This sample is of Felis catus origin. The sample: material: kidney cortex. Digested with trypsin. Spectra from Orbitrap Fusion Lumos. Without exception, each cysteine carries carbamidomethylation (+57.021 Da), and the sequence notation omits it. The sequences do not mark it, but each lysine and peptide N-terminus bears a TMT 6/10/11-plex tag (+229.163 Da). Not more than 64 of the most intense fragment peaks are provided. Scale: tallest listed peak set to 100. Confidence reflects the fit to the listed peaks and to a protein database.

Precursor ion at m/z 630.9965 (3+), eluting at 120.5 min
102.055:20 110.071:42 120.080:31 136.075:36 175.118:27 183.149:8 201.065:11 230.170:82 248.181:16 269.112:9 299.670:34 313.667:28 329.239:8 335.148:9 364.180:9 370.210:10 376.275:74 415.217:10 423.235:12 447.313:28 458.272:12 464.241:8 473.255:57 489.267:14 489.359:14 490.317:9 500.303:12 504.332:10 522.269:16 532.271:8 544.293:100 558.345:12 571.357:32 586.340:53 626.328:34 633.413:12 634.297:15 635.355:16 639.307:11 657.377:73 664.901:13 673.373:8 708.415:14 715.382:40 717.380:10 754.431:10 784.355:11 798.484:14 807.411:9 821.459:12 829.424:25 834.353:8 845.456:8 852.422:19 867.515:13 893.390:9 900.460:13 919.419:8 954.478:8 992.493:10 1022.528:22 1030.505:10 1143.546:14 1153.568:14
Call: AGDIENAENILTVM[Oxidation]R (high)
Monoisotopic mass: 1889.9720 Da | Precursor error: -2.3 ppm | Matched intensity: 34% | Cleavages seen: 9 of 14 | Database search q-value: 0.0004 | Species: Felis catus | Residues the ladder does not order: A1-D3, E8-N9, T12-M14
Peak assignments:
* 102.055 = immonium E
* 175.118 = y1
* 230.170 = tag ion
* 423.235 = y7-NH3++
* 458.272 = y4-CH4SO
* 473.255 = b3
* 522.269 = y4
* 558.345 = a4
* 571.357 = y5-CH4SO
* 586.340 = b4
* 635.355 = y5
* 715.382 = b5
* 798.484 = y7-CH4SO
* 829.424 = b6
* 845.456 = y7-NH3
* 900.460 = b7
* 1143.546 = b9